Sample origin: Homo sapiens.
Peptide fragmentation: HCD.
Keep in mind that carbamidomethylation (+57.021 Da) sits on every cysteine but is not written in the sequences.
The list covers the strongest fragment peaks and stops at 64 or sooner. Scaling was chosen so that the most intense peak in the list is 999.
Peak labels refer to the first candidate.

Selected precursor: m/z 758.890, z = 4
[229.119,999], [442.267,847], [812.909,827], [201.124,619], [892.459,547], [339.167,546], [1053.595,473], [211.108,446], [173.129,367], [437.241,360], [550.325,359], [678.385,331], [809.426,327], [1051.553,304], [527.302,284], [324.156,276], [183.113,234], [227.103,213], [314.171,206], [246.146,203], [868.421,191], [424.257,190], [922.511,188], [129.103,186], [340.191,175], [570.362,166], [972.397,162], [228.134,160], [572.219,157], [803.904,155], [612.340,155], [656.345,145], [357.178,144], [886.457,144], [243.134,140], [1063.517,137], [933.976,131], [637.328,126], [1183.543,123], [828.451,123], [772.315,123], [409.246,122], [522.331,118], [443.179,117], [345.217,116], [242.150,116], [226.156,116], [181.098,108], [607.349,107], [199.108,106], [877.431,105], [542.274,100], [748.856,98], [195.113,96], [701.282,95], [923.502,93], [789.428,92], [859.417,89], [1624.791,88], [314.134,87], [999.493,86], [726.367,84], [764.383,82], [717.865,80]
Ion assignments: 199.108 = y2-18 | 314.171 = y3 | 424.257 = y4-18 | 442.267 = y4 | 748.856 = y13^2 | 809.426 = b7 | 828.451 = y7 | 922.511 = b8
Best hit: RSLQ[Deamidated]PPELIGAMLEPTDEEPKEEKPPT
Certainty: 30%
Also possible: RSLQPPELIGAMLEPTDEEPKEEKPPT picked at isotope +1 25%
Measured neutral mass: 3031.531 Da